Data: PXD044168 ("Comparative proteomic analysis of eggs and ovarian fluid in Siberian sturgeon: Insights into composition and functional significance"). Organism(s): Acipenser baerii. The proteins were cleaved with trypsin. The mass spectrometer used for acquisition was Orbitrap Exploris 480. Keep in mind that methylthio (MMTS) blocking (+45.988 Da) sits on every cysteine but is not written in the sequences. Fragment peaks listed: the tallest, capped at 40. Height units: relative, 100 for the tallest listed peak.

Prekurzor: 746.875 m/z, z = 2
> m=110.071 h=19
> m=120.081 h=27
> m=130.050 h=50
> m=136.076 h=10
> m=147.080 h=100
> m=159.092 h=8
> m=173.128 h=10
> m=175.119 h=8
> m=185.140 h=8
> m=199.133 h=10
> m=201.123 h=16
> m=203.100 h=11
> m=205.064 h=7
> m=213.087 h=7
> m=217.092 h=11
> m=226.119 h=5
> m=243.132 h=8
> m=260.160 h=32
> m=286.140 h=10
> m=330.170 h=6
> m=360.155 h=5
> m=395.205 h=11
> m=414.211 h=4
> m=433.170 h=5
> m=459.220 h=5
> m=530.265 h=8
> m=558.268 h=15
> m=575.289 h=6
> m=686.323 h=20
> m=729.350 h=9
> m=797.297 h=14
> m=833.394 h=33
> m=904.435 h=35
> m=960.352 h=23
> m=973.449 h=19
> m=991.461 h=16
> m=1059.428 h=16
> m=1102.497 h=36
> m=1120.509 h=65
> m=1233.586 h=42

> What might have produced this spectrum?
GSLHYQFASELLQ (99%)

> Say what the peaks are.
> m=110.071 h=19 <imm(H)>
> m=120.081 h=27 <imm(F)>
> m=130.050 h=50 <y1-NH3+>
> m=136.076 h=10 <imm(Y)>
> m=147.080 h=100 <?>
> m=159.092 h=8 <?>
> m=173.128 h=10 <SL-CO internal>
> m=175.119 h=8 <?>
> m=185.140 h=8 <?>
> m=199.133 h=10 <?>
> m=201.123 h=16 <SL internal>
> m=203.100 h=11 <?>
> m=205.064 h=7 <?>
> m=213.087 h=7 <?>
> m=217.092 h=11 <?>
> m=226.119 h=5 <?>
> m=243.132 h=8 <y2-NH3+>
> m=260.160 h=32 <y2+>
> m=286.140 h=10 <?>
> m=330.170 h=6 <?>
> m=360.155 h=5 <?>
> m=395.205 h=11 <b4+>
> m=414.211 h=4 <LHY internal>
> m=433.170 h=5 <?>
> m=459.220 h=5 <?>
> m=530.265 h=8 <?>
> m=558.268 h=15 <b5+>
> m=575.289 h=6 <?>
> m=686.323 h=20 <b6+>
> m=729.350 h=9 <?>
> m=797.297 h=14 <?>
> m=833.394 h=33 <b7+>
> m=904.435 h=35 <b8+>
> m=960.352 h=23 <?>
> m=973.449 h=19 <b9-H2O+>
> m=991.461 h=16 <b9+>
> m=1059.428 h=16 <?>
> m=1102.497 h=36 <b10-H2O+>
> m=1120.509 h=65 <b10+>
> m=1233.586 h=42 <b11+>